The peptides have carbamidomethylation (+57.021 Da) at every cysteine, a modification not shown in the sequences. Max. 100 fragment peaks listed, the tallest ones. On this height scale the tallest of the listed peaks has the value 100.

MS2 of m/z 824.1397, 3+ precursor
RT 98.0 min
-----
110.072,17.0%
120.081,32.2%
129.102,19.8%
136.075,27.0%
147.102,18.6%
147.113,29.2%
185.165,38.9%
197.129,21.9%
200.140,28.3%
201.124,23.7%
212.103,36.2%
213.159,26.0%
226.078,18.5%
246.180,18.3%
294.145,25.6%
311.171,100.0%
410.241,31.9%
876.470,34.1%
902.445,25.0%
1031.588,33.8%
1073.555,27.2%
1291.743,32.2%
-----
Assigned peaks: 147.113 is y1, 246.180 is y2, 1291.743 is y11, 212.103 is b2, 311.171 is b3, 410.241 is b4, 129.102 is y1-H2O, 294.145 is b3-NH3, 185.165 is int. LV-CO, 197.129 is int. PV, 213.159 is int. LV, 110.072 is H immonium
Best hit: NPVVASAALVSGIHLLQTNPEIVK (0.90)
Chemical formula: C111H188N30O33; Calculated mass: 2469.3955 Da; Precursor mass error: +0.7 ppm; Intensity explained: 60%; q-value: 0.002; Protein match: Protein kinase domain-containing protein (A0A3Q7EUR6); Location: 579-602; Precursor neutral mass: 2469.397 Da; Order not shown by the fragments: N1-P2, A5-I13, H14-I22

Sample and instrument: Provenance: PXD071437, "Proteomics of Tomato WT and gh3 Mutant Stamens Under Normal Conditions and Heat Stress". Taxonomy: Solanum lycopersicum. Sample details: strain: Micro-Tom; material: stamens from 10 mm floral buds. The enzyme used for digestion was trypsin. Instrument | Q Exactive.